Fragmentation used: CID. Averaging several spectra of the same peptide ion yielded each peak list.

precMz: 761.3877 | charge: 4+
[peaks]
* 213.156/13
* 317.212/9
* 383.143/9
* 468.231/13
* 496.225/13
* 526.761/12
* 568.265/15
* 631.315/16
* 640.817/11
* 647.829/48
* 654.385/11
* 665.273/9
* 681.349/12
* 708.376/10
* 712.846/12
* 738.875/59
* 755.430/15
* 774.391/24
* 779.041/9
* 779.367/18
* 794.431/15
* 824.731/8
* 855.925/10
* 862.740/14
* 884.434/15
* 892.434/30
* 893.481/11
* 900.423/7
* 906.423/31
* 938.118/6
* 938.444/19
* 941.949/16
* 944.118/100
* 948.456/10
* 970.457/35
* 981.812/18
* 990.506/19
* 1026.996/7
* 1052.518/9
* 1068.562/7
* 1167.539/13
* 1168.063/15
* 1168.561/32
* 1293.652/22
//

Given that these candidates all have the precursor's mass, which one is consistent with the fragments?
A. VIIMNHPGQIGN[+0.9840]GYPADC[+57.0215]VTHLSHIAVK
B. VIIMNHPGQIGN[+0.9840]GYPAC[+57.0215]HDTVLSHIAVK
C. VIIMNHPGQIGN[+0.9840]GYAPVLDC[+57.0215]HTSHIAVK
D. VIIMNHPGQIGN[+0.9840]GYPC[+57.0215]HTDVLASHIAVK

C, sequence VIIMNHPGQIGN[+0.9840]GYAPVLDC[+57.0215]HTSHIAVK. Matched b and y fragment ions: 19 for A, 19 for B, 24 for C and 19 for D.

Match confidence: high
Ions assigned:
213.156	b2
317.212	y3
383.143	int. MNH
496.225	int. IMNH
526.761	y9 2+
568.265	int. PGQIGN[+0.9840]
640.817	y11 2+
654.385	y6
681.349	y12-H2O 2+
708.376	b6
738.875	y13 2+
755.430	y7
774.391	y14 2+
779.041	y22 3+
779.367	y22 3+ M+1
824.731	y23 3+
855.925	y15 2+
862.740	y24 3+
884.434	y16 2+
906.423	y25 3+
941.949	y17 2+
944.118	y26 3+
970.457	y18 2+
981.812	y27 3+
990.506	b9
1026.996	y19 2+
1052.518	y9
1167.539	y10
1168.063	y22 2+
1168.561	y22 2+ M+1